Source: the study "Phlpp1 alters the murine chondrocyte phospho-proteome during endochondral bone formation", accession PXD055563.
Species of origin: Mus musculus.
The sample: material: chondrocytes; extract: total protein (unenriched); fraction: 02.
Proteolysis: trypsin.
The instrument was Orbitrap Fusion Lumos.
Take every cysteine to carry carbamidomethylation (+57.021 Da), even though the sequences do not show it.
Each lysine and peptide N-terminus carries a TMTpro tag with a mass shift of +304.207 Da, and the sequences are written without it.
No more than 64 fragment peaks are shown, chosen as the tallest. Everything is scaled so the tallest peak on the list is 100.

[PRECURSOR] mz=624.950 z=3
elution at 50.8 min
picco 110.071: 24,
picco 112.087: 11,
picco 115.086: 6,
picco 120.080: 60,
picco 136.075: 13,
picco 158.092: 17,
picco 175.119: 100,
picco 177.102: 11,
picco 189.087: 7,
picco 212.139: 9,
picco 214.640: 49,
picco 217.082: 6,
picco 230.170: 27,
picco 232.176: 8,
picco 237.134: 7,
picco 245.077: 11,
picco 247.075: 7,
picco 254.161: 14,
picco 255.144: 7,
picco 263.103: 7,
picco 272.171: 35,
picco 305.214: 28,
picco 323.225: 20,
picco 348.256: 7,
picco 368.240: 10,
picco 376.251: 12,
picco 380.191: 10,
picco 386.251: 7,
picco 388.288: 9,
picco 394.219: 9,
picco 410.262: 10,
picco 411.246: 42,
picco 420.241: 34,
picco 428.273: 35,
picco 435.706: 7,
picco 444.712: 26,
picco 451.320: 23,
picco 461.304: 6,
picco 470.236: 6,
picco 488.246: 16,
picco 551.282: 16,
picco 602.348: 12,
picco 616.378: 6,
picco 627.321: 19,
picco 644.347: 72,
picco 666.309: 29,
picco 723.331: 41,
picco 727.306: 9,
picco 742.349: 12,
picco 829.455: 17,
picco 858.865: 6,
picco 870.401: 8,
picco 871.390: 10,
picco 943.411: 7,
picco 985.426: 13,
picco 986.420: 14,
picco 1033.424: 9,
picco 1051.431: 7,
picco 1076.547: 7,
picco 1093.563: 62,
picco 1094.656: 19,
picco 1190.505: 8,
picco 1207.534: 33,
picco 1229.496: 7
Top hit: DMDGFDEDSEPRR
Est. probability: 0.99
Alternatives: none in contention
PTMs: only the fixed ones
Monoisotopic mass: 1871.8280 Da
Cleavages seen: 10 of 12
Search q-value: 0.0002
Protein match: 45 kDa calcium-binding protein (Sdf4, Q61112)
Measured neutral mass: 1871.828 Da
Explained peaks: {"imm R-NH3": 112.087, "imm F": 120.080, "y1-NH3": 158.092, "y1": 175.119, "int(SE-CO)": 189.087, "y3++": 214.640, "int(SE)": 217.082, "int(DE)": 245.077, "int(MD)": 247.075, "int(PR)": 254.161, "int(FD)": 263.103, "tag ion": 305.214, "y6++": 380.191, "y3-H2O": 410.262, "y3-NH3": 411.246, "b1": 420.241, "y3": 428.273, "y7-H2O++": 435.706, "y7++": 444.712, "int(SEPR)": 470.236, "b2": 551.282, "y5-NH3": 627.321, "y5": 644.347, "b3": 666.309, "b4": 723.331, "y12++": 727.306, "y6-NH3": 742.349, "b5": 870.401, "y7-NH3": 871.390, "b6": 985.426, "y8-NH3": 986.420, "y10-NH3": 1190.505, "y10": 1207.534, "b8": 1229.496}